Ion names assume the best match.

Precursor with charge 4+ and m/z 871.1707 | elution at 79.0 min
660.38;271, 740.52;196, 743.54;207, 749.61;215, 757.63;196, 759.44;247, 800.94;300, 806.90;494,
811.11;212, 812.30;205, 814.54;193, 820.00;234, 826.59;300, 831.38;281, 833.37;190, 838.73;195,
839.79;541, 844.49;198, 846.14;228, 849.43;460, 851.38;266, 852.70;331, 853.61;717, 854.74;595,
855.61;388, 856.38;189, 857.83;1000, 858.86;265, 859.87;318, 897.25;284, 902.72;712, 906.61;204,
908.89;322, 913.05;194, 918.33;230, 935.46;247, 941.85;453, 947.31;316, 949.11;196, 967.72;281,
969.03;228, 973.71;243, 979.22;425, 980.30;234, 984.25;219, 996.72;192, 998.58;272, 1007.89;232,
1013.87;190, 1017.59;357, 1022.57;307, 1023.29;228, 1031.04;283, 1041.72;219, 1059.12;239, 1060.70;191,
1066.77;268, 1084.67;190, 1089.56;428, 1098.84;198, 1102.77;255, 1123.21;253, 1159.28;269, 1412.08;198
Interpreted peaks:
| m/z | ion |
|---|---|
| 660.38 | y6 |
| 759.44 | y7 +V |
| 906.61 | y8 +F |
| 839.79 | y16^2 |
| 846.14 | b14^2 |
| 902.72 | b15^2 +L |
| 1159.28 | b20^2 |
| 806.90 | b21^3 +T |
| 979.22 | b26^3 |
| 1017.59 | b27^3 +N[Deamidated] |
| 998.58 | b17-H2O^2 |
Best candidate: EKDEITEHEIFM[Oxidation]GDLPLMTATGTFVIN[Deamidated]GAER
Estimated probability: 0.45
Competing matches: n/a

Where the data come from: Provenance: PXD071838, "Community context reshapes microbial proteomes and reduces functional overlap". The proteins were cleaved with trypsin. Fragmented by CID. MS2 resolution: low (0.5 m/z tolerance).